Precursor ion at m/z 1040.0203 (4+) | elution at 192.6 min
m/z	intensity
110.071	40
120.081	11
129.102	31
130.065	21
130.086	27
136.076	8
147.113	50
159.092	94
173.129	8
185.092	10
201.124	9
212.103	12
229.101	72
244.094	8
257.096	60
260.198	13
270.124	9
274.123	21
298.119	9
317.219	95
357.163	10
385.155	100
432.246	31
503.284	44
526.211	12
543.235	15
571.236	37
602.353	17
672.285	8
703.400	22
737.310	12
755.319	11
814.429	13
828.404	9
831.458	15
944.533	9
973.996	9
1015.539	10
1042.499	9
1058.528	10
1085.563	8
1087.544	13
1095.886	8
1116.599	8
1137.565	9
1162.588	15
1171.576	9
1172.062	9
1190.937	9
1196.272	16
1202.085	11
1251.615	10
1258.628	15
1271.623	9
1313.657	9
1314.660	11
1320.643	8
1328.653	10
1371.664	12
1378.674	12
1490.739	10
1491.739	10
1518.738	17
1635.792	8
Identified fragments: 385.155 b3+, 317.219 y3+, 159.092 immonium W, 229.101 a2+, 257.096 b2+, 147.113 y1+, 503.284 y5+, 110.071 immonium H, 571.236 b4+, 129.102 y1-H2O+, 432.246 y4+, 130.086 y1-NH3+, 703.400 y7+, 1518.738 b12+, 602.353 y6+, 1196.272 y31+++, 831.458 y8+, 1162.588 y30+++, 543.235 a4+, 260.198 y2+, 814.429 y8-NH3+, 1371.664 b11+, 1202.085 y21++, 120.081 immonium F, 755.319 b6-H2O+, 357.163 a3+, 1491.739 a12+ iso1, 1490.739 a12+, 1251.615 y22++, 973.996 y17++, 828.404 b13++, 1137.565 y20++, 944.533 y9+, 201.124 int TV, 244.094 int ADG, 672.285 b5+, 173.129 int TV-CO, 1095.886 y28+++
Proposed sequence: C[Pyro-carbamidomethyl]LQWTTVIERTFHVETPEEREEWTTAIQTVADGLK [leaning, 75%]
Measured neutral mass: 4156.052 Da

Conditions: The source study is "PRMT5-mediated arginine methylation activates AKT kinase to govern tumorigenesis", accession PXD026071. The origin of the sample is Homo sapiens. Conditions of this sample: strain: HEK293T; material: cells; genotype: HA-AKT1 overexpression; time: 48 h post transfection; extract: HA immunoprecipitation, AKT1 gel band. Digestion of the proteins employed trypsin. Instrument: Orbitrap Fusion Lumos; fragmentation: HCD.